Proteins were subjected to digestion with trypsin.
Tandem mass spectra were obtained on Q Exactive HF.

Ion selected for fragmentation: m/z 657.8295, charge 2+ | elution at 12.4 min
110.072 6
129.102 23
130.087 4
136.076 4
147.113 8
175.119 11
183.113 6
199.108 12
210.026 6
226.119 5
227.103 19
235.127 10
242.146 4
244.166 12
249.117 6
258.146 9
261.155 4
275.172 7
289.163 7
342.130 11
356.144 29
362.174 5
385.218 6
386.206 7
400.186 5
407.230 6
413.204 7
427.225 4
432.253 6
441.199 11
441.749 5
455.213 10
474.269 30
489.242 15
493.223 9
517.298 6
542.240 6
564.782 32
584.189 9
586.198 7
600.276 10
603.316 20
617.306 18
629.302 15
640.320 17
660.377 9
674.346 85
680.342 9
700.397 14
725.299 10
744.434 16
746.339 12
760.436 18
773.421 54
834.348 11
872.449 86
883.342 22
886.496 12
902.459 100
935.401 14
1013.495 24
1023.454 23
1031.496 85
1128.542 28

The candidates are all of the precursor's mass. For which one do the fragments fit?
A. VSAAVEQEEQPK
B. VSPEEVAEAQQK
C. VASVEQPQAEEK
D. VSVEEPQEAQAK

VSPEEVAEAQQK, option B. Per candidate, the matched b and y ions number 5 for A, 12 for B, 2 for C and 5 for D.

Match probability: 0.99
Labelled peaks: 129.102 y1-H2O+, 130.087 y1-NH3+, 147.113 y1+, 199.108 int(PE-CO), 227.103 int(PE), 258.146 y2-NH3+, 275.172 y2+, 356.144 int(PEE), 385.218 y3-H2O+, 386.206 y3-NH3+, 400.186 int(AEAQ), 413.204 b4+, 455.213 int(PEEV), 474.269 y4+, 542.240 b5+, 564.782 y10++, 603.316 y5+, 674.346 y6+, 773.421 y7+, 902.459 y8+, 1013.495 y9-H2O+, 1023.454 b10-NH3+, 1031.496 y9+, 1128.542 y10+